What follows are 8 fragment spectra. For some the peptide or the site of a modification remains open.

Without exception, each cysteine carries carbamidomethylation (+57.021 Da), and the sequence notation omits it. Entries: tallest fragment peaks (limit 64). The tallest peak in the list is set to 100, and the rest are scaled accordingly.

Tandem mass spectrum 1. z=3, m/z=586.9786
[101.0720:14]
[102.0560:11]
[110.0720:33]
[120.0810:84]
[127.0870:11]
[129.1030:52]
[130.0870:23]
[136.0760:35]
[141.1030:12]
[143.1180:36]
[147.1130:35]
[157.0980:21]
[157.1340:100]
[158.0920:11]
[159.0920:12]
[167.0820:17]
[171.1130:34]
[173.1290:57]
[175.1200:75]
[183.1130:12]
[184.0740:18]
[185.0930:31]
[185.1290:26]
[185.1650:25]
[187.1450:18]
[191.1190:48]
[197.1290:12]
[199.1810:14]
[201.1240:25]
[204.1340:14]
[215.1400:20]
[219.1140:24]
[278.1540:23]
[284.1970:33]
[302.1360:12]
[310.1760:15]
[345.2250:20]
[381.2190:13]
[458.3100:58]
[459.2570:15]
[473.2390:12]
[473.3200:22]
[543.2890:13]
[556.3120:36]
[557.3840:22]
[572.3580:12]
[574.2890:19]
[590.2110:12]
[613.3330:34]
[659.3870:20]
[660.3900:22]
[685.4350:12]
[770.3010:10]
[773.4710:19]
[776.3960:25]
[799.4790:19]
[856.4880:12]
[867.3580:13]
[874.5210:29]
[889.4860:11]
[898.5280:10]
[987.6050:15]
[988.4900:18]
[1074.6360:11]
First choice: VASSCQVEVNQVLAVR, 0.90
Modified residues: only the fixed ones
Elemental formula: C73H127N23O25S
Annotation: 175.1200 y1 +R | 345.2250 y3 +AV | 458.3100 y4 +L | 557.3840 y5 +V | 685.4350 y6 +Q | 799.4790 y7 +N | 171.1130 b2 +VA | 158.0920 y1-NH3 | 143.1180 a2 | 101.0720 immonium Q | 102.0560 immonium E

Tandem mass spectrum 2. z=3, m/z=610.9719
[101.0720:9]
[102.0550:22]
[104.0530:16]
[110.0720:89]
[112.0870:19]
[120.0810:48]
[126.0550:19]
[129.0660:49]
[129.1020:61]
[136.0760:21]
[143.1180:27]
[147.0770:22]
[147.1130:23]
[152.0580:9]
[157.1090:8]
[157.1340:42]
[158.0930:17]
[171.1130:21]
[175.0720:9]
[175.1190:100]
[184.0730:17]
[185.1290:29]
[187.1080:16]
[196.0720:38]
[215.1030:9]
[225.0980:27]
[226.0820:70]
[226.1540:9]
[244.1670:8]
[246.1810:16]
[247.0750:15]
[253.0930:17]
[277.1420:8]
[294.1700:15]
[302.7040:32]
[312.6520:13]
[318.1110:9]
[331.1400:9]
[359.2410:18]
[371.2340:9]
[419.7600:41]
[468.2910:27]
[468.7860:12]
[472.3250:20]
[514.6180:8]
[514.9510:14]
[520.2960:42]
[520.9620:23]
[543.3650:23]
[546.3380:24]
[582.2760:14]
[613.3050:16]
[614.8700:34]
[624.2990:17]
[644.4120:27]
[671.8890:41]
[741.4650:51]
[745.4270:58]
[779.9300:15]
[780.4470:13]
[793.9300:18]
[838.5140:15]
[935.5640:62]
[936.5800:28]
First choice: SSS[Phospho]FNHRPPPTALLAR, 0.95
Modified residues: phosphorylation on S3
Elemental formula: C77H124N25O25P
Annotation: 175.1190 y1 +R | 359.2410 y3 +LA | 472.3250 y4 +L | 543.3650 y5 +A | 644.4120 y6 +T | 741.4650 y7 +P | 371.2340 y7(2+) | 838.5140 y8 +P | 419.7600 y8(2+) | 935.5640 y9 +P | 468.2910 y9(2+) | 546.3380 y10(2+) +R | 614.8700 y11(2+) +H | 671.8890 y12(2+) +N | 745.4270 y13(2+) +F | 175.0720 b2 +SS | 157.1090 y1-H2O | 158.0930 y1-NH3 | 779.9300 y14-H3PO4(2+) | 147.0770 a2 | 157.1340 int AL-CO | 185.1290 int AL | 294.1700 int HR | 110.0720 immonium H | 112.0870 immonium R-NH3 | 120.0810 immonium F

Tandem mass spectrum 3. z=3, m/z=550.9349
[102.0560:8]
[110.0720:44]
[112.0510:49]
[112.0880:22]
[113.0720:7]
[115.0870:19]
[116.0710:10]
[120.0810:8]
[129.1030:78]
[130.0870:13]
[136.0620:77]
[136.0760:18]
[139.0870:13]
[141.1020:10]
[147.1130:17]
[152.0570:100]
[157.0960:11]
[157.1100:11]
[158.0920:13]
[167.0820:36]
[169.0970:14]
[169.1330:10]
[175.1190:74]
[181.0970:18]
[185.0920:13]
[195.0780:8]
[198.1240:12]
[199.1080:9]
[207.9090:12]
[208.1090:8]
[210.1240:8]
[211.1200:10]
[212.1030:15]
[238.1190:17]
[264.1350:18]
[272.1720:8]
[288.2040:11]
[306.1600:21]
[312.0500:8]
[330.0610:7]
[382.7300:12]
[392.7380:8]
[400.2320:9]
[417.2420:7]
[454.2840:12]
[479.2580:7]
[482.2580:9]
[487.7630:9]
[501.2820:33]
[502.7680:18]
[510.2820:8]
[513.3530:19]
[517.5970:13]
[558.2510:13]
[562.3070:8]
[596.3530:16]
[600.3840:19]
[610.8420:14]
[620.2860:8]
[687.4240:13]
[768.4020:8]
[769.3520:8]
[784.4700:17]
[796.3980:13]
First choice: S[Phospho]DSKSAPNPSSPIRK, 0.40 or SDSKS[Phospho]APNPSSPIRK, 0.25 or SDS[Phospho]KSAPNPSSPIRK, 0.25
Too few site-determining ions to place the modification firmly.
Annotation, taking the likeliest candidate: 147.1130 y1 +K | 513.3530 y4 +PIR | 600.3840 y5 +S | 784.4700 y7 +PS | 392.7380 y7(2+) | 129.1030 y1-H2O | 130.0870 y1-NH3 | 558.2510 b6-H3PO4 | 769.3520 b8-H3PO4 | 112.0880 immonium R-NH3

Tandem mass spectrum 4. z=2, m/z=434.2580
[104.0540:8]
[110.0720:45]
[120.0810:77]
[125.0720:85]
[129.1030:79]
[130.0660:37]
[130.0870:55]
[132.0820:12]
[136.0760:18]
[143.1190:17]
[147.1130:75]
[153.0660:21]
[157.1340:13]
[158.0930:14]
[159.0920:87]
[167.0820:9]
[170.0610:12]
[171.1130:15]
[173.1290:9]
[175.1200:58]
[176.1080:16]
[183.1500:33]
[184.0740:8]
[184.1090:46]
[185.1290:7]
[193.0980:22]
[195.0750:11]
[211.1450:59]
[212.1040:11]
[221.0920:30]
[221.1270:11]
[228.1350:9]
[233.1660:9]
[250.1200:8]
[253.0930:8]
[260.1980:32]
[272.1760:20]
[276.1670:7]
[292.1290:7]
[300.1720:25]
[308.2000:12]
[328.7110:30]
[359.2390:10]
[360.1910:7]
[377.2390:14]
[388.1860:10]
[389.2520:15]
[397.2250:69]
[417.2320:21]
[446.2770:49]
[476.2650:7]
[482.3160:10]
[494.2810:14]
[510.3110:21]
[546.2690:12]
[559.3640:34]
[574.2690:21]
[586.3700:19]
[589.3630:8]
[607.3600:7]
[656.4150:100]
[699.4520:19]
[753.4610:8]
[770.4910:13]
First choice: NPPLWLK, 0.99
Modified residues: none
Elemental formula: C43H66N10O9
Annotation: 147.1130 y1 +K | 260.1980 y2 +L | 446.2770 y3 +W | 559.3640 y4 +L | 656.4150 y5 +P | 328.7110 y5(2+) | 753.4610 y6 +P | 377.2390 y6(2+) | 212.1040 b2 +NP | 129.1030 y1-H2O | 130.0870 y1-NH3 | 195.0750 b2-NH3 | 292.1290 b3-NH3 | 184.1090 a2 | 308.2000 int PPL | 397.2250 int PLW | 494.2810 int PPLW | 510.3110 int PLWL | 607.3600 int PPLWL | 159.0920 immonium W

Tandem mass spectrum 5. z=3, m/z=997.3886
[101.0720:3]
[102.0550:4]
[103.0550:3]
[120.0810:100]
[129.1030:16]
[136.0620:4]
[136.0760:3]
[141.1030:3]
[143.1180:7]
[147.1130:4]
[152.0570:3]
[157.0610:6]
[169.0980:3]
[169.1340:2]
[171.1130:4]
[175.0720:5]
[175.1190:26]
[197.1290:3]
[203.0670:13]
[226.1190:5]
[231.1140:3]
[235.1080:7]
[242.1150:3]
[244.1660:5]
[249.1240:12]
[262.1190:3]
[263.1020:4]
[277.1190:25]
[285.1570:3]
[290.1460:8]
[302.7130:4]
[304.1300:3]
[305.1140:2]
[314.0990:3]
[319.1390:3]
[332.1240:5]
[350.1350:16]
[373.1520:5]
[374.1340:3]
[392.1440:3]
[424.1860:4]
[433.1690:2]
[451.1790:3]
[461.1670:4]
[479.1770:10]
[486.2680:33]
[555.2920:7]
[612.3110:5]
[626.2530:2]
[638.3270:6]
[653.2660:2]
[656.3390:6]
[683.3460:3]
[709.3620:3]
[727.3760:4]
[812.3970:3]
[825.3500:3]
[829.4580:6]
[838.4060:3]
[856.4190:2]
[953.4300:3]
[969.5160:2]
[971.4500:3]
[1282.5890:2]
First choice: SDFEFNGLDDDKELT[Phospho]DDEATS[Phospho]PVDR, 0.99
Modified residues: phosphorylation on T15 and phosphorylation on S21
Elemental formula: C118H178N30O57P2
Annotation: 175.1190 y1 +R | 290.1460 y2 +D | 486.2680 y4 +PV | 653.2660 y5 +S[Phospho] | 825.3500 y7 +AT | 203.0670 b2 +SD | 350.1350 b3 +F | 479.1770 b4 +E | 555.2920 y5-H3PO4 | 656.3390 y6-H3PO4 | 727.3760 y7-H3PO4 | 856.4190 y8-H3PO4 | 971.4500 y9-H3PO4 | 332.1240 b3-H2O | 461.1670 b4-H2O | 175.0720 a2 | 143.1180 int GL-CO | 169.1340 int PV-CO | 171.1130 int GL | 197.1290 int PV | 235.1080 int DF-CO | 249.1240 int FE-CO | 262.1190 int FN | 263.1020 int DF | 277.1190 int FE | 285.1570 int NGL | 319.1390 int FNG | 374.1340 int DFE-H2O | 392.1440 int DFE | 424.1860 int FEF | 102.0550 immonium E | 120.0810 immonium F

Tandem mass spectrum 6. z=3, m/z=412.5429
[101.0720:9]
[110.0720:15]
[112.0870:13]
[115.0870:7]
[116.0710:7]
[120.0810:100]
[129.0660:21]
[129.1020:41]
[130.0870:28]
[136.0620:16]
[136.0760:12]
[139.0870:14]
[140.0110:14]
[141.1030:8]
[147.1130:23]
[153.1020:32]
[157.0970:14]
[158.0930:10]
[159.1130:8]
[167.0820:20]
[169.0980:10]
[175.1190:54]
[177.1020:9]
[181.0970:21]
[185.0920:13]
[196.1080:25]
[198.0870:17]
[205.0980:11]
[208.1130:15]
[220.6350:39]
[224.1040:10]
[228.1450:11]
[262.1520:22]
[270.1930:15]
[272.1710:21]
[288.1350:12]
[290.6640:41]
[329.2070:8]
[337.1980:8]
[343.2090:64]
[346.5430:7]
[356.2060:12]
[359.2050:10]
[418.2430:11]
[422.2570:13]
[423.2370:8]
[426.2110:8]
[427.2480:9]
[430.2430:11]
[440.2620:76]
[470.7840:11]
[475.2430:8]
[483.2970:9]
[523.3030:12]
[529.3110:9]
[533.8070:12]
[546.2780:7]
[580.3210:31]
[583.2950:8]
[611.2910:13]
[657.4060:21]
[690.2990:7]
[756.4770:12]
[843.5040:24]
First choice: AGS[Phospho]PSVGRPSLK, 0.99
Modified residues: phosphorylation on S3
Elemental formula: C49H87N16O19P
Annotation: 147.1130 y1 +K | 657.4060 y6 | 329.2070 y6(2+) | 756.4770 y7 +V | 843.5040 y8 +S | 422.2570 y8(2+) | 470.7840 y9(2+) +P | 129.0660 b2 +AG | 129.1020 y1-H2O | 130.0870 y1-NH3 | 533.8070 y11-H3PO4(2+) | 198.0870 b3-H3PO4 | 101.0720 a2 | 112.0870 immonium R-NH3

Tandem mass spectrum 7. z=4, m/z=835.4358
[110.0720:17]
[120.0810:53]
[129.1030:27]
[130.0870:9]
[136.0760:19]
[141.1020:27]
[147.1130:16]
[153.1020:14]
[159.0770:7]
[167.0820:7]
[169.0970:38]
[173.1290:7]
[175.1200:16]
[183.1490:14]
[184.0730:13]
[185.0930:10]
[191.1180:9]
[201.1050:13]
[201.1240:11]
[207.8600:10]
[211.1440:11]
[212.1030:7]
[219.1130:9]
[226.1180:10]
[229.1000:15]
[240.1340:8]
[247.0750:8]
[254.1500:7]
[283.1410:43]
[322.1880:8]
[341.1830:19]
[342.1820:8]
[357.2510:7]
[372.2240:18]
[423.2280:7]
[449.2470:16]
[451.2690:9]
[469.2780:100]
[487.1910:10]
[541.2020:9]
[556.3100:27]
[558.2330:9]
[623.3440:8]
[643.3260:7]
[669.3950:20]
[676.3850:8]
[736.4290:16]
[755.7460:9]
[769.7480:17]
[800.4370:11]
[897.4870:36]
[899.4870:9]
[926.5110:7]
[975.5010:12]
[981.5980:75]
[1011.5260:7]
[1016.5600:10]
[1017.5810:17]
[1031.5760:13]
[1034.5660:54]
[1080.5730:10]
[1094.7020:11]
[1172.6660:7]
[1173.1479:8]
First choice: ASLSPRPLPDPTS[Phospho]PSRPLPIPANPMLSPPQK, 0.55 or ASLS[Phospho]PRPLPDPTSPSRPLPIPANPMLSPPQK, 0.15 or ASLSPRPLPDPTSPS[Phospho]RPLPIPANPMLSPPQK, 0.10 or ASLSPRPLPDPT[Phospho]SPSRPLPIPANPMLSPPQK, 0.05
Too few site-determining ions to place the modification firmly.
Annotation, taking the likeliest candidate: 147.1130 y1 +K | 372.2240 y3 +PQ | 469.2780 y4 +P | 556.3100 y5 +S | 669.3950 y6 +L | 800.4370 y7 +M | 897.4870 y8 +P | 449.2470 y8(2+) | 1011.5260 y9 +N | 159.0770 b2 +AS | 1034.5660 b10 | 975.5010 b18(2+) | 1080.5730 b20(2+) +PI | 129.1030 y1-H2O | 130.0870 y1-NH3 | 254.1500 b3-H2O | 341.1830 b4-H2O | 451.2690 b9-H2O(2+) | 1016.5600 b10-H2O | 926.5110 b18-H3PO4(2+) | 1031.5760 b20-H3PO4(2+) | 283.1410 int PAN | 423.2280 int PLPD

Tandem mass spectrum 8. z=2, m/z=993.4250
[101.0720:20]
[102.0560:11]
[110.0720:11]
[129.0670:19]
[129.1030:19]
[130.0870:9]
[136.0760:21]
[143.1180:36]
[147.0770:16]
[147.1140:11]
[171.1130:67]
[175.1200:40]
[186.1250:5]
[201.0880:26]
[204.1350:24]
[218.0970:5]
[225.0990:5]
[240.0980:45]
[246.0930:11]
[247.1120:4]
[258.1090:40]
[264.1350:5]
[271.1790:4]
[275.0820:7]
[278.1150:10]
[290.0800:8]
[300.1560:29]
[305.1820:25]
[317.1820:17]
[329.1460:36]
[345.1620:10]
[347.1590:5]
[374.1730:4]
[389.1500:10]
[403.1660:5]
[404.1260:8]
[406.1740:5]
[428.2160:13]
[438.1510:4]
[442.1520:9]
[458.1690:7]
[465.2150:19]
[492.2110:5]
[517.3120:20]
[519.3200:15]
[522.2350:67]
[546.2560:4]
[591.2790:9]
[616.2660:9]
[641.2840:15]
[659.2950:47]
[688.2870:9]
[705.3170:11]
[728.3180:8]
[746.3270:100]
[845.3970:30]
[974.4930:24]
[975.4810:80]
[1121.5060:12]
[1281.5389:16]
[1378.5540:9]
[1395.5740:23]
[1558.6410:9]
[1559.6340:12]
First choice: VAEQYNCEFVSHGCTGK, 0.99
Modified residues: only the fixed ones
Elemental formula: C83H124N24O29S2
Annotation: 147.1140 y1 +K | 204.1350 y2 +G | 305.1820 y3 +T | 465.2150 y4 +C | 522.2350 y5 +G | 659.2950 y6 +H | 746.3270 y7 +S | 845.3970 y8 +V | 1121.5060 y10 +EF | 1281.5389 y11 +C | 1395.5740 y12 +N | 1558.6410 y13 +Y | 171.1130 b2 +VA | 300.1560 b3 +E | 428.2160 b4 +Q | 591.2790 b5 +Y | 705.3170 b6 +N | 129.1030 y1-H2O | 130.0870 y1-NH3 | 186.1250 y2-H2O | 728.3180 y7-H2O | 1378.5540 y12-NH3 | 143.1180 a2 | 201.0880 int AE | 225.0990 int SH | 240.0980 int EQ-H2O | 258.1090 int EQ | 275.0820 int NC | 278.1150 int YN | 290.0800 int CE | 329.1460 int AEQ | 404.1260 int NCE | 406.1740 int QYN | 442.1520 int SHGC | 492.2110 int AEQY | 101.0720 immonium Q | 102.0560 immonium E | 110.0720 immonium H | 136.0760 immonium Y | 1559.6340 y13 iso1

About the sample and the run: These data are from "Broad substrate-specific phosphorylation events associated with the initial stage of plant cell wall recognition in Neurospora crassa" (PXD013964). The sample was obtained from Neurospora crassa. Enzyme used for proteolysis: trypsin. Tandem mass spectra were obtained on Q Exactive.